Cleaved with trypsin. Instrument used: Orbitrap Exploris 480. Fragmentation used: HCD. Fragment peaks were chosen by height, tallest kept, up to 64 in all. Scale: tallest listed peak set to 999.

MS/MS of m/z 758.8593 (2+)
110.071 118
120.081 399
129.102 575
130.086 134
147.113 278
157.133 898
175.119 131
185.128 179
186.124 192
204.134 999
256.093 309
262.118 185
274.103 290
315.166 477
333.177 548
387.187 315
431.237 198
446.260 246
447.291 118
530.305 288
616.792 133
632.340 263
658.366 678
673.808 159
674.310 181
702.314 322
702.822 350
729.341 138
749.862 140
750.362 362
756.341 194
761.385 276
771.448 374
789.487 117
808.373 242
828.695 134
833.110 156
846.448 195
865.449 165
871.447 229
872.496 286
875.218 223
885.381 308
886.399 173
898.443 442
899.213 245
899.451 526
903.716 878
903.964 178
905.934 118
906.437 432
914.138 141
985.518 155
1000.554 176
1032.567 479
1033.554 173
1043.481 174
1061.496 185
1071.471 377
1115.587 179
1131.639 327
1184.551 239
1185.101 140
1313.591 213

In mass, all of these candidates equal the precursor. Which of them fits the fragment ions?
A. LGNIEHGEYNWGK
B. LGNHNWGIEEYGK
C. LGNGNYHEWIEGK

Answer C: LGNGNYHEWIEGK. Matches among the b and y ions: 6 for A, 6 for B and 16 for C.

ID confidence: good
Annotated peaks: 110.071 -> Imm-H | 129.102 -> y1-H2O | 130.086 -> y1-NH3 | 147.113 -> y1 | 186.124 -> y2-H2O | 204.134 -> y2 | 315.166 -> y3-H2O | 333.177 -> y3 | 446.260 -> y4 | 616.792 -> y10++ | 632.340 -> y5 | 673.808 -> y11++ | 674.310 -> y11++ iso1 | 702.314 -> y12++ | 702.822 -> y12++ iso1 | 749.862 -> precursor-H2O++ | 756.341 -> b7 | 761.385 -> y6 | 885.381 -> b8 | 898.443 -> y7 | 1043.481 -> y8-H2O | 1061.496 -> y8 | 1071.471 -> b9 | 1184.551 -> b10 | 1313.591 -> b11